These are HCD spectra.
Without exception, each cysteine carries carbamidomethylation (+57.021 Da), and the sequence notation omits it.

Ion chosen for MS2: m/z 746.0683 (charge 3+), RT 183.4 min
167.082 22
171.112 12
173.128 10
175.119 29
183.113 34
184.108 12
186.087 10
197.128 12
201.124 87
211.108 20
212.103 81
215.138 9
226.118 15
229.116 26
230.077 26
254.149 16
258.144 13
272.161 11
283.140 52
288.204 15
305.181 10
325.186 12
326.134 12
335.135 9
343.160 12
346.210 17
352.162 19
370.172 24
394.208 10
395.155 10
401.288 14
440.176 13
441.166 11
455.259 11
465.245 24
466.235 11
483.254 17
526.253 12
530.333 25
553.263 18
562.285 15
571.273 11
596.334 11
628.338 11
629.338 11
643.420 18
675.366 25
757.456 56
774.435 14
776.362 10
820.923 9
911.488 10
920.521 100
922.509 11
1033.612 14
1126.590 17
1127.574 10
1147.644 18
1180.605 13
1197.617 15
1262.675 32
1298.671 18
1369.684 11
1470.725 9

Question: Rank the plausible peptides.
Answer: {"PNASLIGLTATATNHVLTDAQK": "99%"}

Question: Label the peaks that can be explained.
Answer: 346.210 (y3) | 562.285 (y5) | 675.366 (y6) | 774.435 (y7) | 911.488 (y8) | 1126.590 (y10) | 1197.617 (y11) | 1298.671 (y12) | 1369.684 (y13) | 820.923 (y16^2) | 212.103 (b2) | 283.140 (b3) | 370.172 (b4) | 483.254 (b5) | 596.334 (b6) | 258.144 (y2-NH3) | 1180.605 (y11-NH3) | 352.162 (b4-H2O) | 465.245 (b5-H2O) | 466.235 (b5-NH3) | 920.521 (b10-H2O) | 184.108 (a2) | 455.259 (a5) | 171.112 (int(IG)) | 173.128 (int(SL-CO)) | 183.113 (int(SL-H2O)) | 186.087 (int(NA)) | 197.128 (int(LT-H2O)) | 201.124 (int(SL)) | 215.138 (int(LT)) | 254.149 (int(ASL-H2O)) | 272.161 (int(ASL))